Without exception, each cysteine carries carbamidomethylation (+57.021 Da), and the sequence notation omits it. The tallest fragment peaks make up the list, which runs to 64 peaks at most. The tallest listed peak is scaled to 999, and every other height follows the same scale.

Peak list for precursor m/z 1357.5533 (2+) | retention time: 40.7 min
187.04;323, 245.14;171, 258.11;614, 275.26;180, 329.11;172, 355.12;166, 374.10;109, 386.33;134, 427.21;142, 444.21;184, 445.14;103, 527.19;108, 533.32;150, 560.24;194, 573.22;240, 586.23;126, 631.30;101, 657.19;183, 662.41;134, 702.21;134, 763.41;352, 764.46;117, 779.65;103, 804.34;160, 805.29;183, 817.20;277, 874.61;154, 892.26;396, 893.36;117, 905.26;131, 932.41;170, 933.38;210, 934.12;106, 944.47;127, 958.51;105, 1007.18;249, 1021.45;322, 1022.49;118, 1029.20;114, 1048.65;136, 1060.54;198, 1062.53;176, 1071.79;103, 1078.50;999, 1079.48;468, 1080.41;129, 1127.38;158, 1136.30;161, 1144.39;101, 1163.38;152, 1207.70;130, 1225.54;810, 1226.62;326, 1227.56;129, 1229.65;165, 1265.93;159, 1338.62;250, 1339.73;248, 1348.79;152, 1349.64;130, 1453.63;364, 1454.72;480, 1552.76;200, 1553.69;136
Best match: DAAADEEDDDDVDLFGEETEEEKK (confidence 99%)
Chemical formula: C110H164N26O54 | Error: +1.3 ppm | Matched intensity: 62% | Cleavages seen: 18 of 23 | Residues the ladder does not order: D1-A2
Identified fragments:
| m/z | ion |
|---|---|
| 1078.50 | y9 |
| 1225.54 | y10 |
| 258.11 | b3 |
| 1079.48 | y9 M+1 |
| 892.26 | y7 or y15^2 |
| 1453.63 | y12 |
| 763.41 | y6 |
| 1226.62 | y10 M+1 |
| 187.04 | b2 |
| 1021.45 | y8 |
| 817.20 | b8 |
| 1338.62 | y11 |
| 1007.18 | y17^2 |
| 1339.73 | y11 M+1 |
| 573.22 | b6 |
| 1552.76 | y13 |
| 1060.54 | y9-18 |
| 444.21 | b5 |
| 275.26 | y2 |
| 329.11 | b4 |
| 932.41 | b9 |
| 1348.79 | precursor-18^2 |
| 533.32 | y4 |
| 1553.69 | y13 M+1 |
| 386.33 | y3-18 |
| 702.21 | b7 |
| 662.41 | y5 |
| 1022.49 | y8 M+1 |
| 764.46 | y6 M+1 |
| 1144.39 | b11-18 |

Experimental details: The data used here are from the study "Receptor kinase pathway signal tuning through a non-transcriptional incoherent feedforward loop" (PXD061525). Species sampled: Arabidopsis thaliana. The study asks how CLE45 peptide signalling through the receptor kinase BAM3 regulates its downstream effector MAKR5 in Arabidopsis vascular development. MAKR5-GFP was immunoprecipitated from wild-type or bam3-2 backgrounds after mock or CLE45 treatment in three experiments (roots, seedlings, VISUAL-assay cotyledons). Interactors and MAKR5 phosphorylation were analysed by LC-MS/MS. Anti-GFP immunoprecipitation of MAKR5-GFP, SDS-PAGE, in-gel trypsin digestion (5 lane slices for shotgun, or MAKR5 band for phospho analysis); nano-LC C18 on an Orbitrap Fusion, DDA top speed, HCD, ion-trap MS2. Sample details: treatment: CLE45 peptide; material: roots; dose: 20 nM; time: 3 h treatment; extract: anti-GFP immunoprecipitate, gel lane 15-250 kDa. The peptides result from digestion with trypsin. Mass spectrometer: Orbitrap Fusion. Fragment tolerance: 0.5 m/z.